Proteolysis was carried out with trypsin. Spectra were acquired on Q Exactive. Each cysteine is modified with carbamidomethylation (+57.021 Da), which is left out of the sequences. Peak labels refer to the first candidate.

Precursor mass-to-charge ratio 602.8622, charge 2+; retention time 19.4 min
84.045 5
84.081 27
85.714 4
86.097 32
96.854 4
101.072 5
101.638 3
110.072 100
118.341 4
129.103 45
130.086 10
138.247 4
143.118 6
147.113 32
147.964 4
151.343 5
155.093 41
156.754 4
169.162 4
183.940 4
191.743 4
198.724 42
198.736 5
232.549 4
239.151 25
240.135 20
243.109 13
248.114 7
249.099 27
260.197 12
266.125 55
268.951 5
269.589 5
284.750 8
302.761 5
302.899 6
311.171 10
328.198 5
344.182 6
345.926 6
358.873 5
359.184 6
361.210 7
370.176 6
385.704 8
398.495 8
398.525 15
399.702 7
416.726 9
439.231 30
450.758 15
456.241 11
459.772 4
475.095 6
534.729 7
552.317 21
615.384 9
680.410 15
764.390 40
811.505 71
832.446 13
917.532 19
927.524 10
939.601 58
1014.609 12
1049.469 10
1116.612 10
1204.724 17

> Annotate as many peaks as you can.
m/z 84.045: imm(Q-NH3)
m/z 84.081: imm(K-NH3)
m/z 86.097: imm(L/I)
m/z 101.072: imm(Q)
m/z 110.072: imm(H)
m/z 129.103: y1-H2O
m/z 130.086: y1-NH3
m/z 147.113: y1
m/z 243.109: internal NQ
m/z 248.114: b2-H2O
m/z 249.099: b2-NH3
m/z 260.197: y2
m/z 266.125: b2
m/z 311.171: internal PVN
m/z 344.182: b6-NH3++
m/z 416.726: b7++
m/z 439.231: internal PVNQ
m/z 552.317: internal PVNQI
m/z 615.384: y5
m/z 811.505: y7
m/z 832.446: b7
m/z 927.524: b8-H2O
m/z 939.601: y8
m/z 1204.724: p

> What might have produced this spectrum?
HQKPVNQIIK, probability 99%

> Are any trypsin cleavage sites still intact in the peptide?
No missed sites.

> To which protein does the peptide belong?
Pyruvate:ferredoxin (Flavodoxin) oxidoreductase (nifJ, A0AAE6IUL6, Treponema phagedenis), residues 937 to 946.

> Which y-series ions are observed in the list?
y1, y2, y5, y7 and y8.